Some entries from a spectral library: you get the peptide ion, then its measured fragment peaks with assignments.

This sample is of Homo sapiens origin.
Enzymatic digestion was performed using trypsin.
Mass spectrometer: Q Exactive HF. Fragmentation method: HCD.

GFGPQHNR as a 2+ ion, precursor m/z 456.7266
70.07	100	immonium P
72.08	21	?
74.06	8	?
84.04	8	immonium Q-NH3
84.08	40	?
86.10	22	?
101.07	12	immonium Q
110.07	14	immonium H
112.09	6	immonium R-NH3
120.08	29	immonium F
127.09	12	int. GP-CO
129.10	74	?
130.09	23	?
136.07	8	?
141.10	36	?
147.11	69	?
155.08	19	int. GP
158.09	9	y(1)-NH3
169.10	20	?
175.12	31	y(1)
177.10	67	a(2)
185.16	10	?
205.10	24	b(2)
205.47	7	?
218.15	6	?
226.12	24	int. PQ
244.17	7	?
254.15	7	?
262.12	8	b(3)
269.13	7	y(4)-NH3++
269.16	10	?
283.14	35	?
289.16	17	y(2)
294.18	16	?
297.16	22	?
310.18	9	?
311.14	10	?
326.17	42	y(5)++
327.17	6	?
340.20	6	?
346.17	10	y(6)-NH3++
354.68	91	y(6)++
368.19	7	?
385.22	9	?
394.21	7	?
398.21	6	?
420.73	90	?
426.22	33	y(3)
428.21	14	y(7)++
430.69	7	?
438.24	9	?
439.21	10	?
447.75	8	?
448.21	7	precursor-NH3++
537.25	6	y(4)-NH3
544.31	38	?
545.31	12	?
554.28	16	y(4)
615.35	18	?
616.34	6	?
651.33	28	y(5)
686.38	11	?
708.36	47	y(6)
743.40	60	?
Confidence: 99%

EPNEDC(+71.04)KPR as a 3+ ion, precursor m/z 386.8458
60.05	5	?
70.03	5	?
70.07	100	immonium P
72.08	27	?
74.06	5	?
84.04	15	immonium E-H2O
84.08	31	immonium K-NH3
86.10	18	?
87.06	10	immonium N
88.04	5	immonium D
102.06	9	a(1)
104.02	4	?
110.07	16	?
112.09	5	immonium R-NH3
115.09	4	?
129.10	36	?
130.09	4	?
147.06	8	?
147.11	7	?
157.10	7	?
158.09	3	y(1)-NH3
167.08	4	?
169.13	10	?
171.08	3	?
175.10	3	?
175.12	45	y(1)
181.10	25	?
185.09	10	?
197.13	9	?
203.15	3	?
205.46	6	?
207.10	3	?
209.09	22	b(2)-H2O
272.17	72	y(2)
279.15	4	y(4)-NH3++
287.66	21	y(4)++
303.18	4	?
303.21	4	?
303.39	3	?
320.17	3	?
323.14	7	b(3)-H2O
329.17	4	?
338.18	76	?
345.17	4	y(5)++
370.19	3	?
371.65	4	?
378.72	4	?
379.21	3	?
400.27	6	y(3)
400.69	14	y(6)-H2O++
404.23	4	?
448.70	8	?
449.69	3	?
458.20	8	y(7)-NH3++
466.72	4	y(7)++
491.26	18	?
560.28	3	?
574.31	6	y(4)
578.19	3	?
578.29	44	?
637.29	3	?
646.31	5	?
675.34	13	?
689.34	3	y(5)
Confidence: 90%